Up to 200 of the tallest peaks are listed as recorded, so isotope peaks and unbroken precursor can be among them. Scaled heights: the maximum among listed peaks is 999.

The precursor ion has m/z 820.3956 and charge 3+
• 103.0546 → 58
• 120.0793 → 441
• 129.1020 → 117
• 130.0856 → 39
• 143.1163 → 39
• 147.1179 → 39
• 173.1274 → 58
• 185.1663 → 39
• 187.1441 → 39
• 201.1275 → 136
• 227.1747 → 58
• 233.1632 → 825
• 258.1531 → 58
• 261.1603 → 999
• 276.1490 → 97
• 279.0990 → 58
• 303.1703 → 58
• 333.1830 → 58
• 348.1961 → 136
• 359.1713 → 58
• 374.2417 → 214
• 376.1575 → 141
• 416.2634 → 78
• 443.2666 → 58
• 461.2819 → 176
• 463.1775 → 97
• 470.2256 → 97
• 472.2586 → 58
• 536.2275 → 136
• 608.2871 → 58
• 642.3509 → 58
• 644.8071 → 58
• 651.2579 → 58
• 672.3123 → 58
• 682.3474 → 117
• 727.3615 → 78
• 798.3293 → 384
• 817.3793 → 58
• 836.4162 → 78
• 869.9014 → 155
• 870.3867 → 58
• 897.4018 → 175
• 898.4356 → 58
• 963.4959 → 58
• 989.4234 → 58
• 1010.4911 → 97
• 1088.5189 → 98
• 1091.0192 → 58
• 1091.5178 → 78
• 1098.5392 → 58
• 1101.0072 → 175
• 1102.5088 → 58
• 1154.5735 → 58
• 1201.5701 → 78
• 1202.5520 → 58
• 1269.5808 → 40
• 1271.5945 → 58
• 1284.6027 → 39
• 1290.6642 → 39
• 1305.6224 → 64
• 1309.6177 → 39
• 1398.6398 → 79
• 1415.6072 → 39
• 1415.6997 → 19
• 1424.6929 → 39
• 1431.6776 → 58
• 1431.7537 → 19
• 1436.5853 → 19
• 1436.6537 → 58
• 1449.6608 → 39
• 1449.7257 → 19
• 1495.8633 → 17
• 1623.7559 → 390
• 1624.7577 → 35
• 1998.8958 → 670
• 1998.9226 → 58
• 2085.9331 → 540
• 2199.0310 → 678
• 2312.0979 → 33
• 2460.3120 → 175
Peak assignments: 120.0793 -> F immonium; 129.1020 -> y1-H2O; 130.0856 -> y1-NH3; 227.1747 -> int LL; 233.1632 -> a2; 261.1603 -> b2; 279.0990 -> int YD; 374.2417 -> b3; 443.2666 -> b4-H2O; 461.2819 -> b4; 470.2256 -> int DPEK; 536.2275 -> y4; 644.8071 -> b11-NH3++; 651.2579 -> y5; 798.3293 -> y6; 836.4162 -> b7; 869.9014 -> y15++; 897.4018 -> y7; 1010.4911 -> y8; 1091.0192 -> y19-H2O++; 1091.5178 -> y19-H2O++ isotope; 1269.5808 -> y11; 1305.6224 -> b11; 1431.6776 -> b13-H2O; 1449.6608 -> b13; 1623.7559 -> y14; 1624.7577 -> y14 isotope; 1998.8958 -> y17; 2085.9331 -> y18; 2199.0310 -> y19; 2312.0979 -> y20
Rank 1: FLLSPYDPEKDGSLVFDMEEK, 99%
Modifications: none | Error: +1.5 ppm | Explained intensity: 68% | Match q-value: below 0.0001 | Precursor neutral mass: 2458.165 Da

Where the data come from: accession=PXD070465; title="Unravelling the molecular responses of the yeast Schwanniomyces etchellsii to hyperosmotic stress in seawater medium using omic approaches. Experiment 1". Experimental condition: organism: Schwanniomyces etchellsii; strain: CECT 11406; material: yeast cells. The proteins were cleaved with trypsin. MS instrument: TripleTOF 6600+.